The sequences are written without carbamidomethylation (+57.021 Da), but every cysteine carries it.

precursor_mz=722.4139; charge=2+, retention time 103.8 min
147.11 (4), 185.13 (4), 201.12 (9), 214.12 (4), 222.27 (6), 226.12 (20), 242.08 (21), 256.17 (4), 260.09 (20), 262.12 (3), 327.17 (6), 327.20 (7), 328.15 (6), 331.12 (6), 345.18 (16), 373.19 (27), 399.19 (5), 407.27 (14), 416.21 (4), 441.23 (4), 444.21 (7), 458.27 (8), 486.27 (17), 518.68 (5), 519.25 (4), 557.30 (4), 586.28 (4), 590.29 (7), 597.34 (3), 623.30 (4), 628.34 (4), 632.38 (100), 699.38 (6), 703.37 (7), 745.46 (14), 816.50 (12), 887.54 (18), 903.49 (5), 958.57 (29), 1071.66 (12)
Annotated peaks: {"y1": 147.11, "int. LA": 185.13, "int. AAA": 214.12, "int. PQ": 226.12, "b3-H2O": 242.08, "int. LAA": 256.17, "b3": 260.09, "int. LAAA": 327.20, "y3": 407.27, "int. IPQF": 486.27, "y5": 632.38, "y6": 745.46, "y7": 816.50, "y8": 887.54, "y9": 958.57, "y10": 1071.66}
Candidates: {"GSDILAAAIPQFIK": 0.99}
Modified residues: none; Elemental formula: C67H110N16O19; Error: -0.0 ppm; Share of listed intensity explained: 65%; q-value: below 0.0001; Protein's organism: Cajanus cajan; Precursor neutral mass: 1442.813 Da; Order taken from the database: G1-D3, P10-Q11, F12-I13

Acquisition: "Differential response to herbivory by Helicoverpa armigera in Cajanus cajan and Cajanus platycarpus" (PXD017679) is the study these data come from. This one is from Cajanus cajan. Sample details: material: leaf. Cleavage enzyme: trypsin. Acquired on Q Exactive HF.